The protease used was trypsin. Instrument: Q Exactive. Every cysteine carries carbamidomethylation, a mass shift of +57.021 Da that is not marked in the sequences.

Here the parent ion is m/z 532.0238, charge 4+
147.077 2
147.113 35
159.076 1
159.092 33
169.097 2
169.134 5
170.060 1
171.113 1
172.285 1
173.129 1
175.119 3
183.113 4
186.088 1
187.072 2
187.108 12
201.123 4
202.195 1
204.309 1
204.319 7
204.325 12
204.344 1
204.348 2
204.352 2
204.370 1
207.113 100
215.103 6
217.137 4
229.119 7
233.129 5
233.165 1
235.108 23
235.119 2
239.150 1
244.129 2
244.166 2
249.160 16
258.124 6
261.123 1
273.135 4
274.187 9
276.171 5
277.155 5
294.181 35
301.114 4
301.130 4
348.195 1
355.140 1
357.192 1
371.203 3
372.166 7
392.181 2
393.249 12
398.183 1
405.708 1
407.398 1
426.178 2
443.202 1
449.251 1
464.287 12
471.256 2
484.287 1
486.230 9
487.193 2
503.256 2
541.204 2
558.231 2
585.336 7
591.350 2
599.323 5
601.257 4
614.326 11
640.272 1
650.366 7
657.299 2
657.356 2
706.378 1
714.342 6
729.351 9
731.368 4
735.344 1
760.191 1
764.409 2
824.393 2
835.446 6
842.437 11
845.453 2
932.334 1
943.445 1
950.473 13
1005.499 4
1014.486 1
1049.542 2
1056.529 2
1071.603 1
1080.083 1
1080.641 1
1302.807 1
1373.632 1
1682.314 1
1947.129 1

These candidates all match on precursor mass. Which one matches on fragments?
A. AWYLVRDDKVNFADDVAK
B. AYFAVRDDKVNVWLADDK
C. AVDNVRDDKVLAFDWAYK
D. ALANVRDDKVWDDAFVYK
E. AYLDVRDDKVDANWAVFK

Candidate E.

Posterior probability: 0.99
Peak labels: y1 147.11; DA-CO internal 159.08; imm(W) 159.09; AV internal 171.11; AN internal 186.09; DA internal 187.07; DV-CO internal 187.11; LD-CO internal 201.12; a2 207.11; DV internal 215.10; LD internal 229.12; b2 235.11; DK internal 244.13; WA internal 258.12; NW-CO internal 273.14; y2-H2O 276.17; y2-NH3 277.16; y2 294.18; DAN internal 301.11; NW internal 301.13; b3 348.20; WAV internal 357.19; DVR internal 371.20; ANW internal 372.17; YLD internal 392.18; y3 393.25; ANWA internal 443.20; y4 464.29; LDVR internal 484.29; DVRD internal 486.23; DANW internal 487.19; y5 650.37; b13-H2O++ 729.35; y6 764.41; y7 835.45; y8 950.47; y9 1049.54